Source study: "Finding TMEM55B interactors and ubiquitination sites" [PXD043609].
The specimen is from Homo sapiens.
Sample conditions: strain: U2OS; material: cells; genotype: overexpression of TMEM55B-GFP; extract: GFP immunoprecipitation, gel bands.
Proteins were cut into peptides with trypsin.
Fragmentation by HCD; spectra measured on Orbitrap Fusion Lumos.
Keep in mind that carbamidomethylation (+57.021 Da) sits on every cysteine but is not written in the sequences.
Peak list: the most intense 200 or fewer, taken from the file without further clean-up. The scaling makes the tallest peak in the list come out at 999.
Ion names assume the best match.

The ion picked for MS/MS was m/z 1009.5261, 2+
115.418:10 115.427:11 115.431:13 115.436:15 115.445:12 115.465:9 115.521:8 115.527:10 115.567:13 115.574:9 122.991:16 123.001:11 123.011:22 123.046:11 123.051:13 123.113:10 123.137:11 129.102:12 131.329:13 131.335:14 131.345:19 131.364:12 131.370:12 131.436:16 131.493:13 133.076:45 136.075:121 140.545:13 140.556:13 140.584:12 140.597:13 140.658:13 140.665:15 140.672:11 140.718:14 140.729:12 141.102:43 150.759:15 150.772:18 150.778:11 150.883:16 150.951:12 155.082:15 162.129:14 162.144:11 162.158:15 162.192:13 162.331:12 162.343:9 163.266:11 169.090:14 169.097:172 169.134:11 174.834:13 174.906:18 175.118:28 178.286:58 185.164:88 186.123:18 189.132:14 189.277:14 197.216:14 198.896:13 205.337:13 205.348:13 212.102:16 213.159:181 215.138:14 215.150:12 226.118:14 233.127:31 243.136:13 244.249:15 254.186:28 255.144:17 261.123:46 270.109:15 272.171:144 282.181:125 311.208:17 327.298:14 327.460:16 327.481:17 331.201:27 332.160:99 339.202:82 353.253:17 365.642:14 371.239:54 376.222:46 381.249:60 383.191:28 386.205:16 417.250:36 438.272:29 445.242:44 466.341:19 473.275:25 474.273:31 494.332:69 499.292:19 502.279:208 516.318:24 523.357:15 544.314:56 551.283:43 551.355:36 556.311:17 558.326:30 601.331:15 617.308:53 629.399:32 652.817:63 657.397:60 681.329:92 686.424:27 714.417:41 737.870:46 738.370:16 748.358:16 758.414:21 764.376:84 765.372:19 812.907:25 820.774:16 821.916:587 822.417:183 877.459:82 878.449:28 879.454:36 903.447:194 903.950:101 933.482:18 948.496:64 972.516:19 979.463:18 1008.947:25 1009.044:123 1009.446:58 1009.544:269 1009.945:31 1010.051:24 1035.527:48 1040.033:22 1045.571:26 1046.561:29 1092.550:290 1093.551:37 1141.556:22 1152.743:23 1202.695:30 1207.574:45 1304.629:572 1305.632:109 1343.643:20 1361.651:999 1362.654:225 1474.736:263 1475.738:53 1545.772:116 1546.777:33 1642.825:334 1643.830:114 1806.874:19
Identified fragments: [(175.118, "y1"), (272.171, "y2"), (371.239, "y3"), (502.279, "y4"), (617.308, "y5"), (764.376, "y6"), (877.459, "y7"), (948.496, "y8"), (1035.527, "y9"), (1092.550, "y10"), (1207.574, "y11"), (1304.629, "y12"), (652.817, "y12(2+)"), (1361.651, "y13"), (681.329, "y13(2+)"), (1474.736, "y14"), (737.870, "y14(2+)"), (1545.772, "y15"), (1642.825, "y16"), (821.916, "y16(2+)"), (903.447, "y17(2+)"), (213.159, "b2"), (376.222, "b3"), (473.275, "b4"), (544.314, "b5"), (657.397, "b6"), (714.417, "b7"), (255.144, "y2-NH3"), (1343.643, "y13-H2O"), (812.907, "y16-H2O(2+)"), (185.164, "a2"), (516.318, "a5"), (629.399, "a6"), (686.424, "a7"), (141.102, "int PA-CO"), (155.082, "int GP"), (169.097, "int PA"), (233.127, "int YP-CO"), (261.123, "int YP"), (270.109, "int GPD"), (282.181, "int PAL"), (332.160, "int YPA"), (339.202, "int PALG"), (383.191, "int LGPD"), (445.242, "int LYPA"), (551.283, "int PALGPD"), (136.075, "immonium Y"), (738.370, "y14(2+) isotope"), (822.417, "y16(2+) isotope"), (903.950, "y17(2+) isotope"), (1093.551, "y10 isotope"), (1305.632, "y12 isotope"), (1362.654, "y13 isotope"), (1475.738, "y14 isotope"), (1546.777, "y15 isotope"), (1643.830, "y16 isotope")]
Proposed peptides:
* VLYPALGPDGSALFDMVPR 99%
PTMs: none
Formula: C93H144N22O26S
Monoisotopic mass: 2017.0343 Da
Bonds covered: 17 of 18